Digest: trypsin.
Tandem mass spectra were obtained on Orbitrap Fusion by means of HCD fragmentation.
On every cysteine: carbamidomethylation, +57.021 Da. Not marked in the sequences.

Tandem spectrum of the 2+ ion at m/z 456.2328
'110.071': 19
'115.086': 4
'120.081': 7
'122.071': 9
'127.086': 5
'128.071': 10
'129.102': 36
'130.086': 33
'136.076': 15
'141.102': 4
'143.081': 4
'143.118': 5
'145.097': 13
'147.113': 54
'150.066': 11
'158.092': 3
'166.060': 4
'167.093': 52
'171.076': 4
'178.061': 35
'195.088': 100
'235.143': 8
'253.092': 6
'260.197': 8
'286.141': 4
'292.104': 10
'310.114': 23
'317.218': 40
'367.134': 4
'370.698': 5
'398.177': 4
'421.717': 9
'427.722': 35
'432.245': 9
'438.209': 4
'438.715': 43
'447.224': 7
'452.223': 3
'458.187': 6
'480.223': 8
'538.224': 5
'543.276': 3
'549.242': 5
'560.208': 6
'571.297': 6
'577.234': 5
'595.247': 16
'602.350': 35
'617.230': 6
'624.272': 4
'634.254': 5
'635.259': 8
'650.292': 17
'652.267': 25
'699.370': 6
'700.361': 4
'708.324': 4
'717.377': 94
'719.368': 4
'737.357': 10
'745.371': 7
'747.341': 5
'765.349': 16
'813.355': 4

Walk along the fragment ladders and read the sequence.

The neutral mass of the precursor (m/z 456.2328, 2+) is 910.451 Da.

For the y series, read from the C-terminus and start from water plus a proton (19.018):
y1 147.113: +128.095 = K
y2 260.197: +113.084 = L/I
y3 317.218: +57.021 = G
y4 432.245: +115.027 = D
y6 602.350: +170.105 = a gap, perhaps A + V, or G + L/I
y7 717.377: +115.027 = a mass that would fit D
From: last y ion; to: whole peptide (MH+); difference: 194.08 = a gap, perhaps G + H

The b series is read from the N-terminus and starts from a proton (1.007):
b2 195.088: +194.081 = a gap, perhaps G + H
b3 310.114: +115.026 = a mass that would fit D
b4 367.134: +57.020 = G
b5 480.223: +113.089 = L/I
b6 595.247: +115.024 = D
b7 652.267: +57.020 = G
b8 765.349: +113.082 = L/I
From the end of the b ladder to the whole peptide (MH+, less water): 128.10 = K

So far the sequence reads [194.081][115.026]GLDGLK, with masses in place of the unread parts. L is written for L/I.

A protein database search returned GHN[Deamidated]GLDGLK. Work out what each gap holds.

GH accounts for the 194.081 gap (calc. 194.080).
N[Deamidated] accounts for the 115.026 gap (calc. 115.027).
The whole peptide comes to 910.451 Da, against 910.451 measured.

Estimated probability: 99%
Labelled peaks:
- 110.071: immonium H
- 129.102: y_1-H2O
- 130.086: y_1-NH3
- 147.113: y_1
- 167.093: a_2
- 195.088: b_2
- 253.092: internal HN[Deamidated]
- 260.197: y_2
- 286.141: internal N[Deamidated]GL
- 292.104: b_3-H2O
- 310.114: b_3
- 317.218: y_3
- 367.134: b_4
- 427.722: y_8++
- 432.245: y_4
- 447.224: p-H2O++
- 452.223: a_5
- 480.223: b_5
- 577.234: b_6-H2O
- 595.247: b_6
- 602.350: y_6
- 624.272: a_7
- 634.254: b_7-H2O
- 652.267: b_7
- 699.370: y_7-H2O
- 717.377: y_7
- 737.357: a_8
- 747.341: b_8-H2O
- 765.349: b_8